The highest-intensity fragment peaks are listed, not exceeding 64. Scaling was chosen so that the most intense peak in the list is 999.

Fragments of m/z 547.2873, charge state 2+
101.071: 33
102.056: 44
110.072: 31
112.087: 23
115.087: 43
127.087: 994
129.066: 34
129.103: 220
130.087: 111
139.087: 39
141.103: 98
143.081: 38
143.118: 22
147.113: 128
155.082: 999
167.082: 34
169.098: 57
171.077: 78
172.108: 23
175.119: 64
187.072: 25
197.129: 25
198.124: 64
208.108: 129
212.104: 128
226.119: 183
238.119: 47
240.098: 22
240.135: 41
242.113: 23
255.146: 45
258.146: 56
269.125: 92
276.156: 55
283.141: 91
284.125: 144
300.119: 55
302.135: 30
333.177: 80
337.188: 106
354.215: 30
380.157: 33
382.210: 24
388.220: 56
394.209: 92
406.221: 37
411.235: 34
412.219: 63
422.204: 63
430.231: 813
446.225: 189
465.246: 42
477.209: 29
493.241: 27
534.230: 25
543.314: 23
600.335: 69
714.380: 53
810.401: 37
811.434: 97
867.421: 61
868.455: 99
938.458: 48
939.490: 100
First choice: GPAGPNGLPGEK
Match probability: 99%
Alternatives: nothing close
PTMs: none
Formula: C47H76N14O16
Share of listed intensity explained: 78%
Bonds covered: 10 of 11
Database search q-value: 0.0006
Protein match: Collagen type III alpha 1 chain (COL3A1, A0A9L0T3T3)
Position in protein: 489-500
Taxon: Equus caballus
Observed mass: 1092.560 Da
Order taken from the database: G1-P2
Annotated peaks: 101.071 int(AG-28) | 102.056 imm(E) | 127.087 a2 | 129.066 int(AG) | 129.103 y1-18 | 130.087 y1-17 | 141.103 int(PA-28) | 147.113 y1 | 155.082 b2 | 169.098 int(PA) | 187.072 int(GE) | 198.124 a3 | 208.108 b3-18 | 212.104 int(PN) | 226.119 b3 | 255.146 a4 | 258.146 y2-18 | 269.125 int(GPN) | 276.156 y2 | 283.141 b4 | 284.125 int(PGE) | 333.177 y3 | 382.210 int(PNGL) | 406.221 y8^2 | 412.219 y4-18 | 430.231 y4 | 477.209 b6-17 | 534.230 b7-17 | 543.314 y5 | 600.335 y6 | 714.380 y7 | 811.434 y8 | 868.455 y9 | 939.490 y10

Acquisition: Origin (species): Equus caballus. Conditions of this sample: material: superficial digital flexor tendon interfascicular matrix. Proteins were digested with trypsin. Mass spectrometer: Q Exactive.